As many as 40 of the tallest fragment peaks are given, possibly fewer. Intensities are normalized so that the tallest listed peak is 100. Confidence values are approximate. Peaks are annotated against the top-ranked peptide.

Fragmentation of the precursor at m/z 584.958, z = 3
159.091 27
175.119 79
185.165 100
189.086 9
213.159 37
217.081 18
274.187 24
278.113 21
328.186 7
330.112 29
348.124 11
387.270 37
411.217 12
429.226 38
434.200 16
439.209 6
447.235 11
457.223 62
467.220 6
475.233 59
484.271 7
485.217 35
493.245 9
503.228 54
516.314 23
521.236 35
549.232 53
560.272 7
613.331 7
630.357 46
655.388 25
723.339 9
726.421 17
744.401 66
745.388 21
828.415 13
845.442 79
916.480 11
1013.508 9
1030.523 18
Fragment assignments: 175.119: y1 | 274.187: y2 | 387.270: y3 | 516.314: y4 | 630.357: y5 | 744.401: y6 | 845.442: y7 | 916.480: y8 | 1030.523: y9 | 213.159: b2 | 328.186: b3 | 429.226: b4 | 560.272: b5 | 723.339: b6 | 613.331: y5-17 | 828.415: y7-17 | 1013.508: y9-17 | 411.217: b4-18 | 185.165: a2 | 189.086: internal DT-28 | 217.081: internal DT | 278.113: internal YN | 330.112: internal DTM-18 | 348.124: internal DTM
Call: IVDTMYNATNNELVR
Match confidence: 99%
Not ruled out: n/a
PTMs: none | Matched intensity: 62% | Protein match: Small ribosomal subunit protein eS8 (rps-8, P48156) | Protein's organism: Caenorhabditis elegans | Order not fixed by the main ion series: I1-V2

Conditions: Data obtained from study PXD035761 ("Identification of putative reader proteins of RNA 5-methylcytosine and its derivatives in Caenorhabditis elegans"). Material from Caenorhabditis elegans was analysed. Sample details: material: whole worm lysate, RNA bait pulldown; time: gravid adult; medium: NGM plates with E. coli HB101. The proteins were cleaved with trypsin. Spectrometer: Q Exactive. Charge deconvolution was applied to those fragments whose charge was readable.